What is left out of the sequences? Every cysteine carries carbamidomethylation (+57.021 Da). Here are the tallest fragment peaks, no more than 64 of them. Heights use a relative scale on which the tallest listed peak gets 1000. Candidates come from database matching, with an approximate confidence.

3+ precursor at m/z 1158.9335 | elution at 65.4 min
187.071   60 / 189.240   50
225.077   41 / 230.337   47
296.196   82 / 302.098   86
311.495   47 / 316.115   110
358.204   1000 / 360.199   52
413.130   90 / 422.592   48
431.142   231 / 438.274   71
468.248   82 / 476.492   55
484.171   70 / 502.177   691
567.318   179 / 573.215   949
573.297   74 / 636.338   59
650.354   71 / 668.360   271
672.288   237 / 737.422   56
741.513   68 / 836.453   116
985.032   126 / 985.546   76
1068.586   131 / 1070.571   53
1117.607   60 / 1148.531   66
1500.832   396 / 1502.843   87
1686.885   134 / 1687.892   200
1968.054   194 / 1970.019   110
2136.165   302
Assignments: 741.51 is y6+, 1500.83 is y13+, 1686.89 is y15+, 1968.05 is y18+, 2136.17 is y20+, 1068.59 is y20++, 187.07 is b2+, 316.12 is b3+, 431.14 is b4+, 502.18 is b5+, 573.22 is b6+, 672.29 is b7+, 413.13 is b4-H2O+, 484.17 is b5-H2O+, 296.20 is internal-VPV, 302.10 is internal-GED, 438.27 is internal-PVVAA, 468.25 is internal-PALGE, 567.32 is internal-PVVAAE, 1687.89 is y15+ 13C
Peptide candidates:
#1 (ac)-SGEDAAVPVVAAETPAPALGEPMDIMTALQLVLR | 90%
Modified residues: acetylation on the N-terminus; Error: +0.0 ppm; Share of listed intensity explained: 63%; Backbone bonds with an ion: 11 of 33; From protein: 40S ribosomal protein S12 (LOC104222119, A0A1U7WAC5); Order taken from the database: S1-G2, P8-T14, P15-A16, P17-L19, G20-E21, P22-A28, L29-R34

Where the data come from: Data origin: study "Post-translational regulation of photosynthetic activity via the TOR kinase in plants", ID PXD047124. Taxonomy: Nicotiana benthamiana. Sample details: material: leaf; treatment: biotin labelling; time: 30 min; extract: streptavidin enrichment of biotinylated proteins. The proteins had been digested by trypsin. Acquisition details: instrument Q Exactive, fragmentation HCD.